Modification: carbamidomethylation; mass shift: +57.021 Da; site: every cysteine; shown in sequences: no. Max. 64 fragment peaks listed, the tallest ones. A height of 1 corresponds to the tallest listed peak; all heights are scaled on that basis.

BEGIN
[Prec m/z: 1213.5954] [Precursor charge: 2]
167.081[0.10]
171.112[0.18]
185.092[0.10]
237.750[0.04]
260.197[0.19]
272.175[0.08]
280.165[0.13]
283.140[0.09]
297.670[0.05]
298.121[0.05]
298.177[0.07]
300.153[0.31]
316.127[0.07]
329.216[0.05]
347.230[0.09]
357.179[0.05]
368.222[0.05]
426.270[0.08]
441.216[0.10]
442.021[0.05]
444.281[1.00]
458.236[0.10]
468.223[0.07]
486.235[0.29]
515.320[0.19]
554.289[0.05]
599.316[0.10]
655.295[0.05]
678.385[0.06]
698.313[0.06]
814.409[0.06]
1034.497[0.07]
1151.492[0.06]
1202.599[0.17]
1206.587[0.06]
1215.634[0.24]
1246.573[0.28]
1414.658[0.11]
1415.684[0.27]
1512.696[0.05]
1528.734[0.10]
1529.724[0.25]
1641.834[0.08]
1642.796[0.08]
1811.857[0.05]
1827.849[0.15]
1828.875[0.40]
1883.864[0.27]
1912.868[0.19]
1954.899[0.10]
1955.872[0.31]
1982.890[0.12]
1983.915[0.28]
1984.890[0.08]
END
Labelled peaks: 260.197 -> y2, 347.230 -> y3, 444.281 -> y4, 515.320 -> y5, 678.385 -> y6, 1414.658 -> y13, 1528.734 -> y14, 1641.834 -> y15, 1827.849 -> y17, 171.112 -> b2, 300.153 -> b3, 486.235 -> b4, 599.316 -> b5, 1246.573 -> b11, 1982.890 -> b18, 329.216 -> y3-H2O, 426.270 -> y4-H2O, 468.223 -> b4-H2O, 458.236 -> a4, 167.081 -> int(PS-H2O), 185.092 -> int(PS), 280.165 -> int(PSL-H2O), 298.177 -> int(PSL), 316.127 -> int(EW), 357.179 -> int(EIN)
Candidate: GLEWIGEINPDSSTINYAPSLK, carrying a sodium ion in place of a proton (+21.982 Da) at an undetermined site (prob. 0.90)
Observed mass: 2425.176 Da

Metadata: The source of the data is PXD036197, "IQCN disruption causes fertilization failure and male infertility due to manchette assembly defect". The sample under study is from Mus musculus. Sample details: strain: C57BL/6J; material: testis; time: 8 weeks of age; extract: calmodulin immunoprecipitation eluate. The protease here was trypsin. MS used: Q Exactive HF. Multiply charged fragments may be listed at their singly charged m/z, since the data were charge-deconvoluted.